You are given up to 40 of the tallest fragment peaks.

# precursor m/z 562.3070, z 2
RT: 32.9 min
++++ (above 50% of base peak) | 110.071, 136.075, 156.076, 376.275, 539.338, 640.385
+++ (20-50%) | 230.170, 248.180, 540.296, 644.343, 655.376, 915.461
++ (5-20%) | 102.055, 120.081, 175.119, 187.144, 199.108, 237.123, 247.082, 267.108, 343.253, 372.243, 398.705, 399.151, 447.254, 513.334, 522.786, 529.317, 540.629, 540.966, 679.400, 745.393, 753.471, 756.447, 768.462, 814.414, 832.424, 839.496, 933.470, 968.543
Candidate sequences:
- [TMT6plex]-AAPWLAEH | high, 99%
Formula: C50[13C]4H79N12[15N]O13
Calculated monoisotopic mass: 1122.6025 Da
Precursor error: -2.7 ppm
Share of listed intensity explained: 31%
Cleavages seen: 5 of 7
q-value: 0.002
From protein: Probable cytosol aminopeptidase (pepA, A0ABX6NJZ2)
Taxon: Oceanidesulfovibrio marinus
Precursor neutral mass: 1122.599 Da
Peptide ends: one end was not made by the enzyme
Interpreted peaks:
  156.08 y(1) +H
  372.24 b(2) +[TMT6plex]-AA
  655.38 b(4) +PW
  768.46 b(5) +L
  839.50 b(6) +A
  968.54 b(7) +E
  267.11 y(2)-H2O
  102.06 E immonium
  110.07 H immonium
  230.17 cleaved tag

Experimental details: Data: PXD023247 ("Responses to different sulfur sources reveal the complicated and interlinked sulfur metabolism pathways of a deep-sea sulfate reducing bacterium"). The biological material was derived from Oceanidesulfovibrio marinus. Recorded for this sample: run type: fraction series; strain: CS1; material: cells. Digested with trypsin. Fragment spectra were generated by HCD and measured on Q Exactive Plus.